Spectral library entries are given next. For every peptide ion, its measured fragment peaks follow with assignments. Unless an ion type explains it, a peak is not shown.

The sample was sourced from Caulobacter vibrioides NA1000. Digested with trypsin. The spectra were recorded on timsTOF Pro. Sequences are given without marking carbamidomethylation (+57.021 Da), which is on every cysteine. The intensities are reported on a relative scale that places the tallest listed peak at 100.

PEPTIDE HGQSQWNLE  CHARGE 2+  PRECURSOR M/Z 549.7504
261.14 17 y2
323.14 11 b3
375.18 6 y3
393.15 5 b4-NH3
410.18 5 b4
411.16 6 b7-NH3²⁺
520.22 43 b5-H2O
538.24 100 b5
541.24 8 precursor-NH3²⁺
724.31 58 b6
821.33 10 b7-NH3
838.36 77 b7
934.42 8 b8-NH3
951.44 28 b8
Match probability: 0.99

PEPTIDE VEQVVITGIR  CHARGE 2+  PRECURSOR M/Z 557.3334
345.22 9 y3
357.17 27 b3
428.25 6 a4
438.24 6 b4-H2O
443.27 3 y8²⁺
446.27 41 y4
456.24 23 b4
499.28 2 y9-NH3²⁺
527.32 7 a5
548.82 4 precursor-NH3²⁺
555.31 7 b5
559.35 69 y5
658.42 100 y6
757.49 71 y7
867.54 25 y8-H2O
868.52 13 y8-NH3
885.55 49 y8
1014.59 5 y9
Match probability: 0.99